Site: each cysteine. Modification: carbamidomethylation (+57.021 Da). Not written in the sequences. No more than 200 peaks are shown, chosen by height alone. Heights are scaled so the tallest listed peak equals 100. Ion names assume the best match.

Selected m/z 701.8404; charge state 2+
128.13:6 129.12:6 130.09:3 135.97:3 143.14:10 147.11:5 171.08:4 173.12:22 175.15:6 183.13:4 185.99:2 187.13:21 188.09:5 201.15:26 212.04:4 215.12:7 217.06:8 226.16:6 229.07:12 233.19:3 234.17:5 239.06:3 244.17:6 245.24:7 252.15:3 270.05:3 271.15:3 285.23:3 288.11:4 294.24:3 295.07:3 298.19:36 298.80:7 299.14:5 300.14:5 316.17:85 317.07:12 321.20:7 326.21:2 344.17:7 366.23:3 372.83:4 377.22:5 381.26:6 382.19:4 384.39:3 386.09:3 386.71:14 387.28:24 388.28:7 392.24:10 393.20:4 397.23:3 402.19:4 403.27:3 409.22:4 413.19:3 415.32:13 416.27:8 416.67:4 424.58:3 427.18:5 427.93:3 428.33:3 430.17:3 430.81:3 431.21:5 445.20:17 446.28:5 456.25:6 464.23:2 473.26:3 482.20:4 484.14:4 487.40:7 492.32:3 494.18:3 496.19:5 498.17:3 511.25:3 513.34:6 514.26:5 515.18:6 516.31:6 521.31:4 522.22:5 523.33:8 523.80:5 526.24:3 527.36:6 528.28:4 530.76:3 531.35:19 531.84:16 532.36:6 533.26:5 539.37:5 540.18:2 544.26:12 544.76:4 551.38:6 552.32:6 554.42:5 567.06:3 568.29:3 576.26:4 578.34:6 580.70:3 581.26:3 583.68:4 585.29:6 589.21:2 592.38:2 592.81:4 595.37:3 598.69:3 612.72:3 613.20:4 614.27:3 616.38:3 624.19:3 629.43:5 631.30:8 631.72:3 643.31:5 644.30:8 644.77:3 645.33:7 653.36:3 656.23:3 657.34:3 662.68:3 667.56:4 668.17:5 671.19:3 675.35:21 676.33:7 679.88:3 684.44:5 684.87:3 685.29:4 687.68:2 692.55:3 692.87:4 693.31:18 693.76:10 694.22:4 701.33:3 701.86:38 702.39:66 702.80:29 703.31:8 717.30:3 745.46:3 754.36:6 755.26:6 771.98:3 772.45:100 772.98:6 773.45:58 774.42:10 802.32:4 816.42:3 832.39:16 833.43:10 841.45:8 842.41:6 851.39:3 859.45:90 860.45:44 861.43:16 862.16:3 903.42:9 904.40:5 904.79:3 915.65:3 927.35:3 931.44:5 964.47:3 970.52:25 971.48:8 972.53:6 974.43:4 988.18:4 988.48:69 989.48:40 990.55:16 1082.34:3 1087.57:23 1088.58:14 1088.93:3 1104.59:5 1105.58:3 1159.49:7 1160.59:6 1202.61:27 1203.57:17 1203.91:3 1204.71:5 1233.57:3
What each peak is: 147.11 (y1) | 234.17 (y2) | 321.20 (y3) | 392.24 (y4) | 578.34 (y6) | 675.35 (y7) | 772.45 (y8) | 386.71 (y8²⁺) | 859.45 (y9) | 988.48 (y10) | 1087.57 (y11) | 1202.61 (y12) | 201.15 (b2) | 316.17 (b3) | 415.32 (b4) | 544.26 (b5) | 631.30 (b6) | 217.06 (y2-NH3) | 657.34 (y7-H2O) | 754.36 (y8-H2O) | 841.45 (y9-H2O) | 970.52 (y10-H2O) | 183.13 (b2-H2O) | 298.19 (b3-H2O) | 397.23 (b4-H2O) | 526.24 (b5-H2O) | 173.12 (a2) | 387.28 (a4) | 516.31 (a5) | 676.33 (y7 iso1) | 860.45 (y9 iso1) | 989.48 (y10 iso1) | 1088.58 (y11 iso1) | 1203.57 (y12 iso1)
First choice: VTDVESPPADASSK
Estimated probability: 99%
Modified residues: none | Calculated monoisotopic mass: 1401.6624 Da | Cleavages seen: 11 of 13 | Measured neutral mass: 1401.666 Da

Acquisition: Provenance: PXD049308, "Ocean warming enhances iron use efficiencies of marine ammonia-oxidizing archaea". The analysed material came from Nitrosopumilus maritimus SCM1. Proteins were subjected to digestion with trypsin. Data were collected on Orbitrap Fusion. Fragment tolerance: 0.5 m/z.